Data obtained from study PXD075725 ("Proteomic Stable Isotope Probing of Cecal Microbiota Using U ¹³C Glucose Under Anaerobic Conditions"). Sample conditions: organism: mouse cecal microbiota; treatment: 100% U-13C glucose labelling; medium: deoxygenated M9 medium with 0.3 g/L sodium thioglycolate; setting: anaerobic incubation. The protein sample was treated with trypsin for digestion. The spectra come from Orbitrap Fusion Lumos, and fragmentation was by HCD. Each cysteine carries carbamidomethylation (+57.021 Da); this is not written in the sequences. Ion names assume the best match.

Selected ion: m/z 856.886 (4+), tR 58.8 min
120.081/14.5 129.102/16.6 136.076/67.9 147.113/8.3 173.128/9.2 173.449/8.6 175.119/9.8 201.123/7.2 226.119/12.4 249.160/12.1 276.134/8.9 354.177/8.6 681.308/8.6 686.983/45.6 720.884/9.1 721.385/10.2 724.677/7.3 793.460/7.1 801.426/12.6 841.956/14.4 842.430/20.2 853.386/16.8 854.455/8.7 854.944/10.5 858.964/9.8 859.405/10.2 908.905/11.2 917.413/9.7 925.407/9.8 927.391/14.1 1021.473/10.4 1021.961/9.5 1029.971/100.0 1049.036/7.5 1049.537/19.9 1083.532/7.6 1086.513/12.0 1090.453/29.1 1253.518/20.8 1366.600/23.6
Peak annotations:
1029.971 → y19 2+
136.076 → immonium Y
686.983 → y19 3+
1090.453 → b9
1366.600 → b11
1253.518 → b10
853.386 → y16 2+
129.102 → y1-H2O
120.081 → immonium F
927.391 → b8
226.119 → internal PQ
1086.513 → y20 2+
908.905 → y17-NH3 2+
917.413 → y17 2+
276.134 → b5 2+
354.177 → internal PQQ
147.113 → y1
724.677 → y20 3+
Candidate sequences: {"KGMFSMMNYYLPQQGIASMHCSANTDKEGK": 0.90}
Modified residues: only the fixed ones | Chemical formula: C145H226N40O46S5 | Theoretical neutral mass: 3423.5178 Da | Cleavages seen: 8 of 29 | Order taken from the database: K1-S5, M6-N8, P12-Q13, G15-G29